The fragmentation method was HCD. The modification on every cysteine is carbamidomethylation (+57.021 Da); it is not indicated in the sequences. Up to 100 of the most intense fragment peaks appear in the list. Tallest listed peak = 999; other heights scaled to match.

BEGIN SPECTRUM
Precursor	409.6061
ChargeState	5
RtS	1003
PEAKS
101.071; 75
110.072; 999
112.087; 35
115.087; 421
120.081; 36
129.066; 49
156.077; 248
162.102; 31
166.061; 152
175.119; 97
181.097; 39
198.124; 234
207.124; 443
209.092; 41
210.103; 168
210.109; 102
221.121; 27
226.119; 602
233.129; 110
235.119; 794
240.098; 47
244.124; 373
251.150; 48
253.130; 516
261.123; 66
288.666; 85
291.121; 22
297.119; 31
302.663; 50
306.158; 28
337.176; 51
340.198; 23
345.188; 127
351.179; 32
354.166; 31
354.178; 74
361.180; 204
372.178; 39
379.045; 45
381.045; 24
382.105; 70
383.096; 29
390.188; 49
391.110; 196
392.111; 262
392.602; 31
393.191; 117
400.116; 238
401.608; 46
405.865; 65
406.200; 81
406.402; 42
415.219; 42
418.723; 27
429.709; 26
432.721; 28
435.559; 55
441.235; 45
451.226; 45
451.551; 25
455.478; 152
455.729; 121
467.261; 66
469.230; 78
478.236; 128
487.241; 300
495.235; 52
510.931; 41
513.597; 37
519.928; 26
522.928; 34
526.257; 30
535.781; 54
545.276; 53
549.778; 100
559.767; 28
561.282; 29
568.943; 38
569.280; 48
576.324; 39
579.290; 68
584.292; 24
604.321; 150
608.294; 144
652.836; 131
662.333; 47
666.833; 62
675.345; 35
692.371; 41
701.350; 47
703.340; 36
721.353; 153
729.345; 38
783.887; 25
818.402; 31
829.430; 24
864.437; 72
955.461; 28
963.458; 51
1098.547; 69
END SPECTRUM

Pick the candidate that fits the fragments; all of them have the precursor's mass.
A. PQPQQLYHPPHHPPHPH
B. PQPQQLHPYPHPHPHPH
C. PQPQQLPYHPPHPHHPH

Pick B, PQPQQLHPYPHPHPHPH.

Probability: 0.99
Peaks accounted for: {"101.071": "imm. Q", "110.072": "imm. H", "156.077": "y1", "198.124": "a2", "209.092": "b2-NH3", "226.119": "b2", "233.129": "PY-CO internal", "235.119": "y2-H2O", "244.124": "y4++", "251.150": "LH internal", "253.130": "y2", "261.123": "PY internal", "354.178": "QPQ internal", "361.180": "y6++", "372.178": "y3-H2O", "390.188": "y3", "405.865": "y10+++", "406.200": "precursor-NH3^5", "406.402": "precursor-NH3^5 M+1", "415.219": "b7++", "429.709": "y7++", "451.226": "b4", "451.551": "y11+++", "467.261": "PQQL internal", "469.230": "y4-H2O", "478.236": "y8++", "487.241": "y4", "495.235": "HPYP internal", "519.928": "b13+++", "545.276": "b9++", "559.767": "y9++", "561.282": "b5-H2O", "579.290": "b5", "604.321": "PQQLH internal", "608.294": "y10++", "662.333": "b11++", "675.345": "b6-NH3", "692.371": "b6", "703.340": "PHPHPH internal", "721.353": "y6", "729.345": "PYPHPH internal", "829.430": "b7", "955.461": "y8"}